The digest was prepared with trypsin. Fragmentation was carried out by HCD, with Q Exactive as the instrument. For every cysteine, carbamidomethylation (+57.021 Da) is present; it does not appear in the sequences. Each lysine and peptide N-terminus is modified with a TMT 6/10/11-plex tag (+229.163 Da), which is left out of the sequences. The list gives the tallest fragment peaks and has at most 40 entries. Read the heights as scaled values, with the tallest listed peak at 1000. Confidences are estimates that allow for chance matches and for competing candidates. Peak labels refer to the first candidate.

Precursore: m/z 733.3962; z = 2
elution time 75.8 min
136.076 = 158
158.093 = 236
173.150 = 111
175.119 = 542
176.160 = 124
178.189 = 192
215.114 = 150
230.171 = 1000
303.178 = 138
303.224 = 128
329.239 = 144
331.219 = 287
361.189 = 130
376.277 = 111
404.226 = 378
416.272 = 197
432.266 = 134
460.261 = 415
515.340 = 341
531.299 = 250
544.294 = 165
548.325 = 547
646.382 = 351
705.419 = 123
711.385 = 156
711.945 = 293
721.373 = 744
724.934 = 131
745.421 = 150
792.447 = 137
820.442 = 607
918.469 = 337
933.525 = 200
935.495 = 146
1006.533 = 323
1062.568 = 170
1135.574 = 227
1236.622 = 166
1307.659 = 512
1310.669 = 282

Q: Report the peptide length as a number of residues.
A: 11 amino acid residues.

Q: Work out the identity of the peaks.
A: 175.119 [y1], 303.178 [y3], 404.226 [y4], 745.421 [y7], 935.495 [y8], 1006.533 [y9], 1135.574 [y10], 331.219 [b1], 460.261 [b2], 531.299 [b3], 721.373 [b4], 820.442 [b5], 933.525 [b6], 1062.568 [b7], 158.093 [y1-NH3], 215.114 [y2-NH3], 918.469 [y8-NH3], 303.224 [a1], 432.266 [a2], 792.447 [a5], 361.189 [internal AW(+3.99)V], 230.171 [whole tag]

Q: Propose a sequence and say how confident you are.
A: TEAW(+3.99)VLETAGR
Assignment confidence: 0.90

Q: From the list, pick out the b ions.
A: b1, b2, b3, b4, b5, b6 and b7.

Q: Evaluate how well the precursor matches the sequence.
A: Calc. m/z 733.3961, error +0.2 ppm.

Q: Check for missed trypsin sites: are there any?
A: No site was missed.